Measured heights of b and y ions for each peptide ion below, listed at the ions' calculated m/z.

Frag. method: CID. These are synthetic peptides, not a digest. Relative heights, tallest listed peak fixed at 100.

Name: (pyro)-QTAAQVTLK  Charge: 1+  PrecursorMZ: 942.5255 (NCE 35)
284.124 9 b3
355.161 69 b4
361.245 28 y3
460.313 20 y4
483.220 95 b5
582.288 100 b6
588.372 9 y5
659.409 8 y6
683.336 59 b7
730.446 8 y7
796.420 16 b8

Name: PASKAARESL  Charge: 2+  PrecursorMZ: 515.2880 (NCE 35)
169.097 14 b2
219.134 1 y2
228.134 1 b5²⁺
256.129 16 b3
341.703 2 b7²⁺
348.177 4 y3
384.224 29 b4
387.727 4 y7²⁺
406.225 16 b8²⁺
431.243 65 y8²⁺
449.741 45 b9²⁺
455.261 11 b5
466.762 38 y9²⁺
504.278 14 y4
575.315 62 y5
646.352 100 y6
682.399 6 b7
774.447 20 y7
811.442 3 b8
861.479 69 y8
898.474 4 b9
932.516 9 y9

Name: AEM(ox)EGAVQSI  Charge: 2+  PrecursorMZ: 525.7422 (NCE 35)
201.087 2 b2
219.134 18 y2
347.193 29 y3
348.122 8 b3
446.261 85 y4
477.165 7 b4
517.298 25 y5
534.186 2 b5
574.320 6 y6
605.224 100 b6
703.362 7 y7
704.292 45 b7
832.351 34 b8
919.383 9 b9

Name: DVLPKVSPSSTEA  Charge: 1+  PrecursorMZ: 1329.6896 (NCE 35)
553.334 3 b5
591.262 9 y6
652.403 22 b6
678.294 8 y7
739.435 14 b7
777.362 2 y8
905.457 5 y9
923.520 1 b9
1002.510 100 y10
1010.552 2 b10
1111.599 3 b11
1115.594 22 y11
1214.663 48 y12
1240.642 14 b12

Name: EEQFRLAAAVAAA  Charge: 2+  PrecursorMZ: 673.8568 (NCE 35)
232.129 4 y3
331.198 5 y4
402.235 3 y5
473.272 5 y6
480.785 2 y10²⁺
508.762 10 b9²⁺
534.219 2 b4
544.309 15 y7
544.814 7 y11²⁺
558.296 44 b10²⁺
593.814 58 b11²⁺
609.336 6 y12²⁺
629.333 100 b12²⁺
657.393 10 y8
690.321 2 b5
803.405 4 b6
813.494 2 y9
874.442 10 b7
945.479 9 b8
960.562 2 y10
1016.516 17 b9
1115.584 27 b10
1186.621 2 b11

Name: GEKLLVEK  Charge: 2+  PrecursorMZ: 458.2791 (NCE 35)
147.113 19 y1
187.071 10 b2
214.629 9 b4²⁺
276.155 14 y2
315.166 5 b3
365.247 78 y6²⁺
375.224 24 y3
428.250 25 b4
429.768 8 y7²⁺
488.308 53 y4
541.334 19 b5
601.392 100 y5
640.403 26 b6
729.487 46 y6
769.445 30 b7

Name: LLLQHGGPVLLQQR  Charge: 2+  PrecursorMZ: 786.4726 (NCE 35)
227.175 2 b2
303.178 2 y2
340.259 2 b3
431.236 8 y3
468.318 3 b4
544.320 17 y4
552.817 31 y10²⁺
605.377 21 b5
616.847 5 y11²⁺
657.404 15 y5
662.398 12 b6
673.389 29 y12²⁺
719.420 10 b7
729.931 8 y13²⁺
756.473 1 y6
853.525 23 y7
910.547 32 y8
915.541 10 b9
967.568 100 y9
1028.625 12 b10
1104.627 55 y10
1141.709 12 b11
1232.686 6 y11
1269.768 4 b12
1345.770 2 y12
1397.826 5 b13

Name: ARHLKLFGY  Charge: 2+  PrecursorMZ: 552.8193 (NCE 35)
182.081 27 y1
228.146 12 b2
239.103 16 y2
303.695 3 b5²⁺
360.237 16 b6²⁺
365.204 10 b3
386.171 28 y3
433.772 100 b7²⁺
439.250 22 y7²⁺
462.282 73 b8²⁺
478.288 52 b4
499.255 14 y4
517.301 4 y8²⁺
606.383 82 b5
627.350 26 y5
719.468 66 b6
740.434 6 y6
866.536 13 b7
877.493 17 y7
923.557 4 b8

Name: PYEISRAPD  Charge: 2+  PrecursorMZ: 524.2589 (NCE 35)
231.098 14 y2
261.123 27 b2
273.138 1 y5²⁺
302.135 4 y3
373.695 2 b6²⁺
390.166 31 b3
409.214 5 b7²⁺
457.740 9 b8²⁺
458.236 16 y4
475.733 9 y8²⁺
503.250 21 b4
545.268 40 y5
590.282 4 b5
658.352 50 y6
746.383 8 b6
787.394 100 y7
817.420 27 b7
950.458 18 y8

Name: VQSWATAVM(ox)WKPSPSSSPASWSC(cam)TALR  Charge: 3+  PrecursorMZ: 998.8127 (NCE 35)
315.166 2 b3
359.240 2 y3
447.219 1 y7²⁺
460.288 1 y4
501.246 1 b4
526.253 3 y9²⁺
572.283 5 b5
574.779 8 y10²⁺
618.296 1 y11²⁺
620.318 4 y5
652.826 4 b11²⁺
661.812 3 y12²⁺
673.330 5 b6
701.353 3 b12²⁺
707.350 16 y6
744.367 11 b7
744.869 16 b13²⁺
753.854 16 y14²⁺
793.395 6 b14²⁺
797.370 5 y15²⁺
836.911 18 b15²⁺
843.436 8 b8
845.896 48 y16²⁺
880.427 9 b16²⁺
893.430 15 y7
909.944 40 y17²⁺
923.943 16 b17²⁺
972.470 52 b18²⁺
980.462 41 y8
990.471 8 b9
1007.988 3 b19²⁺
1051.499 9 y9
1076.501 43 y19²⁺
1126.035 35 y20²⁺
1144.544 4 b21²⁺
1148.552 38 y10
1161.554 22 y21²⁺
1176.551 36 b10
1188.060 2 b22²⁺
1212.078 69 y22²⁺
1235.584 12 y11
1247.596 42 y23²⁺
1268.075 13 b23²⁺
1304.646 8 b11
1318.599 6 b24²⁺
1322.616 12 y12
1340.636 43 y24²⁺
1354.118 2 b25²⁺
1384.152 100 y25²⁺
1401.698 6 b12
1409.648 4 y13
1410.660 7 b26²⁺
1448.181 3 y26²⁺
1488.730 6 b13
1506.701 4 y14
1672.815 3 b15
1690.785 6 y16

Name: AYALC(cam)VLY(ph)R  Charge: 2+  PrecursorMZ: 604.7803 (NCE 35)
175.119 1 y1
235.108 27 b2
306.145 44 b3
395.669 13 y5²⁺
418.149 60 y2
419.229 26 b4
452.212 8 y6²⁺
487.730 34 y7²⁺
531.233 47 y3
569.262 8 y8²⁺
579.260 20 b5
630.301 47 y4
678.328 25 b6
790.332 100 y5
791.412 51 b7
903.416 51 y6
974.453 48 y7
1034.442 7 b8

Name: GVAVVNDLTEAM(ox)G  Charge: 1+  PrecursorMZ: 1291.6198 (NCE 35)
423.154 2 y4
426.271 1 b5
524.202 5 y5
540.314 1 b6
637.286 16 y6
655.341 8 b7
752.313 12 y7
768.425 22 b8
866.356 28 y8
869.473 20 b9
965.424 12 y9
998.515 59 b10
1064.493 10 y10
1069.552 75 b11
1135.530 18 y11
1216.588 100 b12
1234.598 3 y12